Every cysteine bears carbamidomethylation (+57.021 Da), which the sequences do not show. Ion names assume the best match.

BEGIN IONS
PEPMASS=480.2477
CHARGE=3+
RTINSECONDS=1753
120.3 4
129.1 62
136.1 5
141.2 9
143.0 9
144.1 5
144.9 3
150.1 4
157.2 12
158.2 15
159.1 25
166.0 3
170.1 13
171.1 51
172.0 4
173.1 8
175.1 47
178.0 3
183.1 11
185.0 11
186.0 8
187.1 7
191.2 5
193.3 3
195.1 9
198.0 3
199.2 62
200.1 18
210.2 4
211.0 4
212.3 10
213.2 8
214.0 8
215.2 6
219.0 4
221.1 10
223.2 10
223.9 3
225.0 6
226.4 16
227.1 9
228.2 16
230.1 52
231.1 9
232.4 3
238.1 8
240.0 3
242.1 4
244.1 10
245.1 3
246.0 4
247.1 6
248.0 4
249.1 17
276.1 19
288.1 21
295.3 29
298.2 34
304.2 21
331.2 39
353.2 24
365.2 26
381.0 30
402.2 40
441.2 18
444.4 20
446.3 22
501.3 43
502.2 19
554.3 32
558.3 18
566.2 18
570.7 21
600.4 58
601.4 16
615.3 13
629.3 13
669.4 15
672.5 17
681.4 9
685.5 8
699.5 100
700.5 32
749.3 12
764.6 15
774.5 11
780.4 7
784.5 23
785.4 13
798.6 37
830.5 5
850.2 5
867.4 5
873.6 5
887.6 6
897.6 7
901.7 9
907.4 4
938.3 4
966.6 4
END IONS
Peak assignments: 199.2: b2; 171.1: a2; 175.1: y1; 554.3: y4; 784.5: y6; 304.2: y2; 441.2: y3; 669.4: y5; 158.2: y1-NH3; 785.4: y6 isotope; 221.1: y3++; 897.6: y7
Sequences that fit:
1) VVTQNIDDLHER (prob. 99%)
Theoretical neutral mass: 1437.7212 Da
Precursor mass error: +0.0 ppm
Explained intensity: 20%
Bonds covered: 8 of 11
Protein's organism: Mycolicibacterium smegmatis
Stretches of unproven order: T3-N5

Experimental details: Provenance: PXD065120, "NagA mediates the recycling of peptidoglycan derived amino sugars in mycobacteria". Sample: Mycolicibacterium smegmatis. Cells grown in 7H9 to OD600 0.8, lysed by lysozyme, bead-beating and sonication; proteins run briefly on SDS-PAGE, in-gel trypsin digestion; nanoLC on Orbitrap Fusion, HCD, label-free. Sample details: material: whole cells; medium: Middlebrook 7H9; time: mid-exponential phase (OD600 0.8); genotype: wild type. Proteins were cut into peptides with trypsin. The mass spectrometer used for acquisition was Orbitrap Fusion. Expect fragment mass errors of up to 0.5 m/z.